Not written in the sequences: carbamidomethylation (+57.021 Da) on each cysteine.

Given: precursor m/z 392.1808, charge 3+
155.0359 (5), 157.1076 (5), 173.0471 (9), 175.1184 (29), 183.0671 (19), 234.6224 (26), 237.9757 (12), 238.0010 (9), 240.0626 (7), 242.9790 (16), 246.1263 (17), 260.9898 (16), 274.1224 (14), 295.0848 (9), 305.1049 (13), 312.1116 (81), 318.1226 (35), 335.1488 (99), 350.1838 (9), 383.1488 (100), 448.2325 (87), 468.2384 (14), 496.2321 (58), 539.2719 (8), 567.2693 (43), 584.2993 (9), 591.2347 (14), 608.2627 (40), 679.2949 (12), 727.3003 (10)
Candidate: [+43.0058]-MHALACICR
Confidence: fairly confident
Mods: carbamylation on the N-terminus
Formula: C46H79N17O13S3
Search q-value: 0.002
Observed mass: 1173.521 Da
Order not shown by the fragments: M1-H2
Assigned peaks: [(157.11, "y1-18"), (175.12, "y1"), (246.13, "int(CI-28)"), (274.12, "int(CI)"), (312.11, "b2"), (318.12, "y2-17"), (335.15, "y2"), (383.15, "b3"), (448.23, "y3"), (468.24, "a4"), (496.23, "b4"), (539.27, "a5"), (567.27, "b5"), (591.23, "y4-17"), (608.26, "y4"), (679.29, "y5"), (727.30, "b6")]

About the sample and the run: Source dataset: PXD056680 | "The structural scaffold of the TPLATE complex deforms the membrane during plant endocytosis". The origin of the sample is Arabidopsis thaliana. The proteins underwent trypsin digestion.